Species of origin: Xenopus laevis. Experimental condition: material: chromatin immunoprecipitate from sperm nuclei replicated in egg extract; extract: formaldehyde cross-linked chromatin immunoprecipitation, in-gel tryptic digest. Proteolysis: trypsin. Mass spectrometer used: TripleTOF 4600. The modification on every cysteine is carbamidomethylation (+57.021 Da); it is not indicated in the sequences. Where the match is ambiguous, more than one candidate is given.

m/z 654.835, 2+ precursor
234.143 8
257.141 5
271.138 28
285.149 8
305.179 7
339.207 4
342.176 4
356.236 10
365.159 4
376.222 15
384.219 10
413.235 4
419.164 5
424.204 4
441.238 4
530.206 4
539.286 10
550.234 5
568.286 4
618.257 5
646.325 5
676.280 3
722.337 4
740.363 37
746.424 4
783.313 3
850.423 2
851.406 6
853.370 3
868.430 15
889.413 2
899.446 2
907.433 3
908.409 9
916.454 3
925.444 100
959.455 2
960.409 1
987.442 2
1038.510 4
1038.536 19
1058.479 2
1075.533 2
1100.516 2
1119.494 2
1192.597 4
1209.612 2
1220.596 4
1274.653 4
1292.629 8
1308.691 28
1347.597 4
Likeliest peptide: VGNLGQSNYAASK
Confidence: very strong
Elemental formula: C55H89N17O20; Theoretical neutral mass: 1307.6470 Da; Explained intensity: 63%; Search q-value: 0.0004; Source protein: (3R)-3-hydroxyacyl-CoA dehydrogenase (XELAEV_18042414mg, A0A974C408); Location: 155-167; Taxon: Xenopus laevis; Order taken from the database: V1-N3, S7-N8, S12-K13
Peak labels:
* 234.143 = y2
* 305.179 = y3
* 376.222 = y4
* 539.286 = y5
* 740.363 = y7
* 868.430 = y8
* 925.444 = y9
* 1038.510 = y10
* 271.138 = b3
* 384.219 = b4
* 441.238 = b5
* 1075.533 = b11
* 722.337 = y7-H2O
* 851.406 = y8-NH3
* 907.433 = y9-H2O
* 908.409 = y9-NH3
* 987.442 = b10-NH3
* 1058.479 = b11-NH3
* 646.325 = parent-NH3²⁺
* 342.176 = GNLG internal